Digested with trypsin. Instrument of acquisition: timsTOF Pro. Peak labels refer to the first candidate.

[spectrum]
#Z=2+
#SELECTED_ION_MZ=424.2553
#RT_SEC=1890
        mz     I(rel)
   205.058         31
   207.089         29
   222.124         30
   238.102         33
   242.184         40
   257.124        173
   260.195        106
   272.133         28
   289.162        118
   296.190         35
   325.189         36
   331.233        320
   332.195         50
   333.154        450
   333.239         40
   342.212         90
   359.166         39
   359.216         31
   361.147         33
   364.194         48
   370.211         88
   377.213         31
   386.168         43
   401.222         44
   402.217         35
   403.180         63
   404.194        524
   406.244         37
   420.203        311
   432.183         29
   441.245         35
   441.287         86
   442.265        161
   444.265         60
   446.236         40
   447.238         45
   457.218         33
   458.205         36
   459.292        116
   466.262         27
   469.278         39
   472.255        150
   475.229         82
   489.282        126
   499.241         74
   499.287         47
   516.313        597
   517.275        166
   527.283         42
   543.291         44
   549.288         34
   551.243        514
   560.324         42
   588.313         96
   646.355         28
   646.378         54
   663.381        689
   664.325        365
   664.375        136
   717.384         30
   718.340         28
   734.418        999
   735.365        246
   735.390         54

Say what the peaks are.
260.195 is y2 +LK, 331.233 is y3 +A, 459.292 is y4 +Q, 516.313 is y5 +G, 663.381 is y6 +F, 734.418 is y7 +A, 332.195 is b3 +LAF, 517.275 is b5 +GQ, 588.313 is b6 +A, 242.184 is y2-H2O, 442.265 is y4-NH3, 499.287 is y5-NH3, 646.355 is y6-NH3, 489.282 is a5, 257.124 is GQA internal, 333.154 is FGQ internal, 370.211 is GQAL internal, 404.194 is AFGQ internal

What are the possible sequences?
#1 LAFGQALK 0.99
Another precursor seems to contribute: LAIMMGGR/2 at m/z 424.73, with 289.162 is y3, 420.203 is y4, 551.243 is y5, 664.325 is y6, 735.365 is y7